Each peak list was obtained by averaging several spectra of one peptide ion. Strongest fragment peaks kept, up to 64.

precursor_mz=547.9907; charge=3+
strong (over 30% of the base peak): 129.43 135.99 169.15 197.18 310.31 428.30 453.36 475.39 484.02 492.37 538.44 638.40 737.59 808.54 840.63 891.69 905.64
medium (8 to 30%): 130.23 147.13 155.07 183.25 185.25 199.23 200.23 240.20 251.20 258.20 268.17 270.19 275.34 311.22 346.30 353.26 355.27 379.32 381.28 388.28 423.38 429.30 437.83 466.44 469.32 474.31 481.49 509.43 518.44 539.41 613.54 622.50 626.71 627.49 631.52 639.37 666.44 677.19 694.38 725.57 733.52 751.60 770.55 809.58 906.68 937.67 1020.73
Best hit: AKPVIIDPGLYSLQK
Confidence: 0.99
Modifications: none
Backbone bonds with an ion: 11 of 14
Order not shown by the fragments: A1-K2, P3-I5
Explained peaks:
| m/z | ion |
|---|---|
| 638.40 | y(5) |
| 453.36 | y(8)^2 |
| 905.64 | y(8) |
| 808.54 | y(7) |
| 135.99 | Y immonium |
| 475.39 | y(4) |
| 891.69 | b(9) |
| 737.59 | b(7) |
| 492.37 | b(5)-NH3 |
| 147.13 | y(1) |
| 258.20 | y(2)-NH3 |
| 509.43 | b(5) |
| 751.60 | y(6) |
| 906.68 | y(8) M+1 |
| 200.23 | b(2) |
| 639.37 | y(5) M+1 |
| 275.34 | y(2) |
| 388.28 | y(3) |
| 622.50 | b(6) |
| 809.58 | y(7) M+1 |
| 1020.73 | y(9) |
| 481.49 | a(5) |
| 183.25 | b(2)-NH3 |
| 733.52 | y(6)-H2O |
| 379.32 | b(4)-NH3 |

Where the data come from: Sample source (organism): Zea mays. Peptide fragmentation: HCD. Expect fragment mass errors of up to 0.5 m/z.